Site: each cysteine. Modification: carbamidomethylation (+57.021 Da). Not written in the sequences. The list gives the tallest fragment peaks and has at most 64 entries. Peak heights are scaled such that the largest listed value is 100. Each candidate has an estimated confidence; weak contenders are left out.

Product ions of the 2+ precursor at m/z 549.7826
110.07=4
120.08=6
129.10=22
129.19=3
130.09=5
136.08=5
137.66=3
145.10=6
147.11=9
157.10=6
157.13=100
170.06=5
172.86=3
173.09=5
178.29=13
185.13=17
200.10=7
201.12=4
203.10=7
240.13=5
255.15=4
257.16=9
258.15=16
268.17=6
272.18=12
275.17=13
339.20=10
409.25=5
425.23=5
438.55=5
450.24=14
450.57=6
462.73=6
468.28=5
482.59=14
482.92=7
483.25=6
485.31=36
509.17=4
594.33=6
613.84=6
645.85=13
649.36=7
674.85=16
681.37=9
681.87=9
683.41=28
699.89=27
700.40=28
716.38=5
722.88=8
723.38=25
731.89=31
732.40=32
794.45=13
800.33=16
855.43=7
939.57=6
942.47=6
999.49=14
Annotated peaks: y1 +K = 147.11; y3 +VY = 409.25; y5 +GQ = 594.33; y8 +GGF = 855.43; y9 +S = 942.47; y10 +G = 999.49; b2 +VG = 157.10; y1-NH3 = 130.09; y9-H2O++ = 462.73; a2 = 129.10; F immonium = 120.08; Y immonium = 136.08
Match: VGSGGFGQVYK
Conf.: 0.90
Calculated monoisotopic mass: 1097.5506 Da; Error: +0.1 ppm; Matched intensity: 13%; Backbone bonds with an ion: 6 of 10; Measured neutral mass: 1097.551 Da

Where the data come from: Species sampled: Homo sapiens. The sample: strain: RPMI8226; material: myeloma cell line immunoprecipitate; genotype: transfected with HA-EZH2 plasmid; treatment: anti-HA immunoprecipitation (bait HA-EZH2); extract: anti-HA immunoprecipitate, SDS-PAGE gel band, trypsin digest. Digestion protease: trypsin. Spectra from LTQ Orbitrap, fragmentation method HCD.